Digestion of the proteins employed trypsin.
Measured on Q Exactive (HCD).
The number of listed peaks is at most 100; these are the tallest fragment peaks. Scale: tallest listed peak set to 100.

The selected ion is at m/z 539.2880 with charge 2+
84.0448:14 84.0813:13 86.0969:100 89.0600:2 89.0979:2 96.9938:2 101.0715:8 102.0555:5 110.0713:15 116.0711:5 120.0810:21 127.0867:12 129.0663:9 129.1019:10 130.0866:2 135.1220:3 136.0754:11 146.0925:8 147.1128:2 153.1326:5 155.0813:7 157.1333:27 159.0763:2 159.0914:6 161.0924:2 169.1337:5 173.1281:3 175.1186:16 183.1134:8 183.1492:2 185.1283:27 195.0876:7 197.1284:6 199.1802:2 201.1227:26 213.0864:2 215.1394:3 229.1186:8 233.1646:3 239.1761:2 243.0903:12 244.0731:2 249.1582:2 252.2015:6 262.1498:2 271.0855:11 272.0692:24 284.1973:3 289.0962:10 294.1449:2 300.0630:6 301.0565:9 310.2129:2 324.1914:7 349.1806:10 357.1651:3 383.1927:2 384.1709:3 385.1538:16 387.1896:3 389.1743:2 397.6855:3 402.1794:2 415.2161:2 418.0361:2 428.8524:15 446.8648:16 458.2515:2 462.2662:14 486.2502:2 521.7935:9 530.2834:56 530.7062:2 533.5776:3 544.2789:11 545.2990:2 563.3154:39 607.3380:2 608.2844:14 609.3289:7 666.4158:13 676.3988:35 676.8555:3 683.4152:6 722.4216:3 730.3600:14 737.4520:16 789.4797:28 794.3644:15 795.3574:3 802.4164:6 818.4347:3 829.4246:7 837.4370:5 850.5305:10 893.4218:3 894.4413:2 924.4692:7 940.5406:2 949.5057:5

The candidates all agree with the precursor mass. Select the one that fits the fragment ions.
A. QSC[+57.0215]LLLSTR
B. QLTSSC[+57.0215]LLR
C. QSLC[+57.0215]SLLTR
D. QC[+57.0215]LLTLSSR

(D)
Matches (b and y ions) = 3 for A, 2 for B, 3 for C and 10 for D.

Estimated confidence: 0.99
Peak annotations: 175.1186 (y1); 262.1498 (y2); 349.1806 (y3); 462.2662 (y4); 563.3154 (y5); 676.3988 (y6); 789.4797 (y7); 949.5057 (y8); 289.0962 (b2); 402.1794 (b3); 545.2990 (y5-H2O); 271.0855 (b2-H2O); 272.0692 (b2-NH3); 384.1709 (b3-H2O); 385.1538 (b3-NH3); 101.0715 (a1); 530.2834 (parent-H2O²⁺); 173.1281 (internal LS-CO); 183.1134 (internal LS-H2O); 197.1284 (internal LT-H2O); 201.1227 (internal LS); 215.1394 (internal LT); 84.0448 (immonium Q-NH3); 86.0969 (immonium L/I)
Likely also present: AIVWGM[+15.9949]QTR, charge 2, m/z 539.28; its peaks: 185.1283 (b2); 284.1973 (b3); 608.2844 (y5); 794.3644 (y6); 893.4218 (y7)